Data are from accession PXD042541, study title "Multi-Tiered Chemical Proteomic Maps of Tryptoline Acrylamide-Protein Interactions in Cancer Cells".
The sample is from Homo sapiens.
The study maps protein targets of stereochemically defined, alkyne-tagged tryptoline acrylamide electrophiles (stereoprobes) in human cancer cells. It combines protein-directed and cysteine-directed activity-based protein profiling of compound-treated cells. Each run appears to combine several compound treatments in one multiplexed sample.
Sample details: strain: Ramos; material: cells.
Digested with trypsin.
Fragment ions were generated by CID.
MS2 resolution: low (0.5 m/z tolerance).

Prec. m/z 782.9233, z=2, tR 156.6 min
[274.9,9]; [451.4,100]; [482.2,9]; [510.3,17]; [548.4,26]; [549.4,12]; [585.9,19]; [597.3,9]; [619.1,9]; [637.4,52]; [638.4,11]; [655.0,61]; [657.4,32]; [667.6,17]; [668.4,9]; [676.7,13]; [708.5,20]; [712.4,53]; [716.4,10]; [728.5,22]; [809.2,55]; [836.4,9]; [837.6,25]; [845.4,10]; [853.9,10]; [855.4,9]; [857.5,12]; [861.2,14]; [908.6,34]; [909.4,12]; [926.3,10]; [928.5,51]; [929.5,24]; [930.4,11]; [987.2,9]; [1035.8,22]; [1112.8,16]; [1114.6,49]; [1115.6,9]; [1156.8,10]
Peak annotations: 451.4 -> y1, 637.4 -> y2, 708.5 -> y3, 837.6 -> y4, 908.6 -> y5, 1112.8 -> y7, 655.0 -> y9(2+), 712.4 -> y10(2+), 510.3 -> b5, 657.4 -> b6, 728.5 -> b7, 857.5 -> b8, 928.5 -> b9, 1114.6 -> b10, 638.4 -> y2+i, 909.4 -> y5+i, 929.5 -> b9+i, 1115.6 -> b10+i
Best match: (ac)-VDPVGFAEAWK(tmtpro) [confident, 99%]
Formula: C68[13C]7H110N14[15N]2O20 | Precursor error: +4.0 ppm | Cleavages seen: 9 of 10 | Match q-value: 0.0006 | From protein: Breakpoint cluster region protein (BCR, P11274) | Protein positions: 2-12 | Observed mass: 1563.832 Da | Order not fixed by the main ion series: P3-V4